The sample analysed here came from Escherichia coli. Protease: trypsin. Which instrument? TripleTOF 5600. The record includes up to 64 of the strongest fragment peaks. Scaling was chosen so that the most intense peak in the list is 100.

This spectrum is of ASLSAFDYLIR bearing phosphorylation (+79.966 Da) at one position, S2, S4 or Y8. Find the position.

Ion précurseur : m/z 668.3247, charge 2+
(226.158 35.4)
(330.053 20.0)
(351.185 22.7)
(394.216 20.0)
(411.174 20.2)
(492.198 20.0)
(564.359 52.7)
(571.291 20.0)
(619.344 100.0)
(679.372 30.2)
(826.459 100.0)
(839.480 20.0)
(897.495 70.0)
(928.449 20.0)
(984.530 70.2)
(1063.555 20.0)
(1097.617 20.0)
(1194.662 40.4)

Judged by y8 at 984.530 and y9 at 1097.617, the fit is to S2 and not to S4. Ion(s) y6 at 826.459, y7 at 897.495 and y8 at 984.530: match for S2, no match for Y8. Site = S2; peptide = AS(ph)LSAFDYLIR.

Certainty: firm, 99%
Ion assignments:
* 564.359 = y4
* 826.459 = y6 +FD
* 897.495 = y7 +A
* 984.530 = y8 +S
* 1097.617 = y9 +L
* 1063.555 = b10-H3PO4
* 619.344 = precursor-H3PO4(2+)